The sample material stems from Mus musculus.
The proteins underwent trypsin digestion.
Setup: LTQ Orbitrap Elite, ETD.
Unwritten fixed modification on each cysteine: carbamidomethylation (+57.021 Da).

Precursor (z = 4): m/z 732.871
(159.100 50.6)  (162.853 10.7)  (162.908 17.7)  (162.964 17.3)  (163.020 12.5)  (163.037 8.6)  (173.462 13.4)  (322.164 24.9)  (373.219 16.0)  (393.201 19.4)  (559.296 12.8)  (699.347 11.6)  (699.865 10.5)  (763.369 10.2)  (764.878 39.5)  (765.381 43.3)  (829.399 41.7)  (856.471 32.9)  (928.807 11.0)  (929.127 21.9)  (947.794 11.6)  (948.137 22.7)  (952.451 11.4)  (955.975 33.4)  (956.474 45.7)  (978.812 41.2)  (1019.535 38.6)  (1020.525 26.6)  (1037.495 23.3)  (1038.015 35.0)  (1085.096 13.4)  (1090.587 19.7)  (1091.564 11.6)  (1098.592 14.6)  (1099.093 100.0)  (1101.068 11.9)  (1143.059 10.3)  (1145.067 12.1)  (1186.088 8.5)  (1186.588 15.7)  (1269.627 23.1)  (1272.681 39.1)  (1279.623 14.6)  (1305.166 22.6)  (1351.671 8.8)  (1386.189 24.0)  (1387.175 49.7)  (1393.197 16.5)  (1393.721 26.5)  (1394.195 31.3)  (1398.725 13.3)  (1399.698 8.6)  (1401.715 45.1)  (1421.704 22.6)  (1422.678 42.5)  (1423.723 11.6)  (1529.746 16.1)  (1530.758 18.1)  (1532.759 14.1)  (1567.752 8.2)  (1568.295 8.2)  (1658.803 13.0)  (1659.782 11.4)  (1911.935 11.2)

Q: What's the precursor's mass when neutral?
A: 2927.455 Da, which is the difference m/z − 1.00728 multiplied by 4.

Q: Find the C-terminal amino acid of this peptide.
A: It is arginine (R).

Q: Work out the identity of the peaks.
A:
mz,ion
159.100,z1 +R
322.164,z2 +Y
393.201,z3 +A
699.347,z11++
764.878,z12++ +M
829.399,z13++ +E
955.975,z15++ +RP
1186.088,z19++
928.807,z22+++ +VQW
947.794,z23+++ +G
373.219,c4
559.296,c5 +W
856.471,c8 +VPT
1019.535,c9 +Y
1272.681,c11 +RP
1401.715,c12 +E
1532.759,c13 +M
1037.495,c17++
1386.189,c23++
1529.746,z12+H
1658.803,z13+H
765.381,z12++ isotope
948.137,z23+++ isotope
956.474,z15++ isotope
1186.588,z19++ isotope
1530.758,z12+H isotope

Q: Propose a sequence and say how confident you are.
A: AGVQWVPTYRPEMYQYSLPRPAYR
Estimated probability: 0.99

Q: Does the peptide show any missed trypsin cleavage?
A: None.

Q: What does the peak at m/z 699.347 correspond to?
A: It is z11++ at m/z 699.347: the last 11 residues (YQYSLPRPAYR), charge 2+.

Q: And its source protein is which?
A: RIKEN cDNA D430041D05 gene (D430041D05Rik, A0A2R8VKG2), residues 1853 to 1876 (not unique: other genes encoding it, 1).